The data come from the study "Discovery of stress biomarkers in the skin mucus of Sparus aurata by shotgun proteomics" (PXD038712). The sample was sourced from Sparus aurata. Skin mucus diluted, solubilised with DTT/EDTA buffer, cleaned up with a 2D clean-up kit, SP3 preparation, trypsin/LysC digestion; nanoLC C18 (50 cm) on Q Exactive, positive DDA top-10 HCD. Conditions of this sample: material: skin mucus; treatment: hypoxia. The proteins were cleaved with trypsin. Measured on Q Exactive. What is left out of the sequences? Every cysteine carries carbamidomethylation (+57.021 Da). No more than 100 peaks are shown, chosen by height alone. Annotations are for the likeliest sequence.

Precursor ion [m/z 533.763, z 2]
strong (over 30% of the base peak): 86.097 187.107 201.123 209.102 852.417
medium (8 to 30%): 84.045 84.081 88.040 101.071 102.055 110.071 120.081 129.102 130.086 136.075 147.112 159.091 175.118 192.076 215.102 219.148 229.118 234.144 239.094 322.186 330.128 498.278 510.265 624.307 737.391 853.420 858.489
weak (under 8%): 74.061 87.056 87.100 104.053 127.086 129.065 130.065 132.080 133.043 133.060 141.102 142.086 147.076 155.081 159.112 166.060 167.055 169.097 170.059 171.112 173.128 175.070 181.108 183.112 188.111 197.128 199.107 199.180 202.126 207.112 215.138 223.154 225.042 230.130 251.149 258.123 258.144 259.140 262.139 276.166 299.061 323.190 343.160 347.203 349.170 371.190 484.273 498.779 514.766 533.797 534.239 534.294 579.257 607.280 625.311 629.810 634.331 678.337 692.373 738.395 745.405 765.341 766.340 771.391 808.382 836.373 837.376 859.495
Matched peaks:
74.061 → imm. T
86.097 → imm. L/I
87.056 → imm. N
87.100 → imm. L/I isotope
88.040 → a1+
136.075 → imm. Y
175.118 → y1+
187.107 → a2+
188.111 → a2+ isotope
215.102 → b2+
259.140 → y2-NH3+
276.166 → y2+
330.128 → b3+
343.160 → internal-DLN
347.203 → y3+
510.265 → y4+
607.280 → y5-NH3+
624.307 → y5+
625.311 → y5+ isotope
737.391 → y6+
738.395 → y6+ isotope
852.417 → y7+
853.420 → y7+ isotope
Rank 1: DVDLNYATR
Reliability: 99%
Mods: none
Chemical formula: C45H71N13O17
Intensity explained: 41%
Cleavages seen: 7 of 8
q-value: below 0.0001
From protein: Ataxin-2-like protein (LOC115571262, A0A671YLL6)
Probable co-eluting peptide: AHLLEQLDK, charge 2, m/z 533.80; its peaks: y1+ 147.112, b2+ 209.102, y2+ 262.139, b3+ 322.186, b6+ 692.373, y6+ 745.405, y7+ 858.489